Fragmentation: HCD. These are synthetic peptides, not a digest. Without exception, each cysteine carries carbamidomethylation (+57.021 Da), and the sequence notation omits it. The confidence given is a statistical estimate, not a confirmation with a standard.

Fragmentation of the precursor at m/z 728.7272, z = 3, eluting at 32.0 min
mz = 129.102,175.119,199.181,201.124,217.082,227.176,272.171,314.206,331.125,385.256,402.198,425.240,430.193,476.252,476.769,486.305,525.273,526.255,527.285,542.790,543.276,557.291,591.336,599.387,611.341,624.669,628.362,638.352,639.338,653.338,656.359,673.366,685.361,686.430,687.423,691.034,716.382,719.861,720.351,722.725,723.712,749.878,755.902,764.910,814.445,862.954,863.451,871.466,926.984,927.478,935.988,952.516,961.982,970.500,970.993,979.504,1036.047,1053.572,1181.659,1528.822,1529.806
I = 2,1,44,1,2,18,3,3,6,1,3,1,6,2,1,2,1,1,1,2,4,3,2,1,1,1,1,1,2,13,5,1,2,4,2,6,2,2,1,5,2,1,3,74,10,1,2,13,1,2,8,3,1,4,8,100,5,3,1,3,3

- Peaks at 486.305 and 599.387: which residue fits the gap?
  The peaks are 113.082 apart, matching leucine or isoleucine (L/I) with residue mass 113.084.

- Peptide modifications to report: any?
  Negative.

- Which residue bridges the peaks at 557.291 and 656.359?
  The residue matching the gap of 99.068 is valine (V), residue mass 99.068.

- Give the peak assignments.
  175.119: y(1)
272.171: y(2)
385.256: y(3)
486.305: y(4)
599.387: y(5)
686.430: y(6)
952.516: y(8)
476.769: y(8)^2
1053.572: y(9)
527.285: y(9)^2
1181.659: y(10)
591.336: y(10)^2
716.382: y(12)^2
1528.822: y(13)
764.910: y(13)^2
814.445: y(14)^2
871.466: y(15)^2
935.988: y(16)^2
979.504: y(17)^2
653.338: y(17)^3
1036.047: y(18)^2
691.034: y(18)^3
227.176: b(2)
314.206: b(3)
557.291: b(5)
656.359: b(6)
685.361: b(12)^2
749.878: b(13)^2
755.902: y(13)-H2O^2
862.954: y(15)-NH3^2
926.984: y(16)-H2O^2
927.478: y(16)-NH3^2
970.500: y(17)-H2O^2
970.993: y(17)-NH3^2
425.240: b(4)-H2O
638.352: b(6)-H2O
639.338: b(6)-NH3
199.181: a(2)
628.362: a(6)
722.725: precursor-H2O^3
201.124: int. IS
217.082: int. SE
331.125: int. SEN
430.193: int. SENV
476.252: int. PSYK
863.451: y(15)-NH3^2+i

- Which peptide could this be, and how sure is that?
  1) IISENVPSYKTHESLTLPR (confidence 0.99)